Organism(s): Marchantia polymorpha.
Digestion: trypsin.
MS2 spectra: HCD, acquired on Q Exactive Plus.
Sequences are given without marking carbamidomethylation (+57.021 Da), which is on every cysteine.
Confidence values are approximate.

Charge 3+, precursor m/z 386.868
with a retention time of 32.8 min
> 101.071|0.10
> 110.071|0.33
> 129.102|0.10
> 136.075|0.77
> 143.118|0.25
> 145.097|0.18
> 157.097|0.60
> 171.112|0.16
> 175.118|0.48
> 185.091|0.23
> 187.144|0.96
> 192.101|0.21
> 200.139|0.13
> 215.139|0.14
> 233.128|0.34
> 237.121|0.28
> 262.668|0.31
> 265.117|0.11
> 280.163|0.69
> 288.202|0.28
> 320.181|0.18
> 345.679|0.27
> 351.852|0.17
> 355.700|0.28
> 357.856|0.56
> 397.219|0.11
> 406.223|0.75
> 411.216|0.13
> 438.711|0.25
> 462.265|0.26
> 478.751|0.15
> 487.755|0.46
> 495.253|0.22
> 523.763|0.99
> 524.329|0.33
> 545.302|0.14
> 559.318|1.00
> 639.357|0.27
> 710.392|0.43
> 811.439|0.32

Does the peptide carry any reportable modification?
No modifications to list.

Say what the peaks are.
* 110.071 = imm(H)
* 136.075 = imm(Y)
* 157.097 = a2
* 175.118 = y1
* 185.091 = b2
* 237.121 = int(YT-CO)
* 262.668 = y4 2+
* 265.117 = int(YT)
* 288.202 = y2
* 320.181 = y5 2+
* 355.700 = y6 2+
* 357.856 = y9 3+
* 397.219 = y7-H2O 2+
* 406.223 = y7 2+
* 478.751 = y8-H2O 2+
* 487.755 = y8 2+
* 524.329 = y4
* 639.357 = y5
* 710.392 = y6
* 811.439 = y7

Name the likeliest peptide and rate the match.
1. SPYTADHVIR (prob. 99%)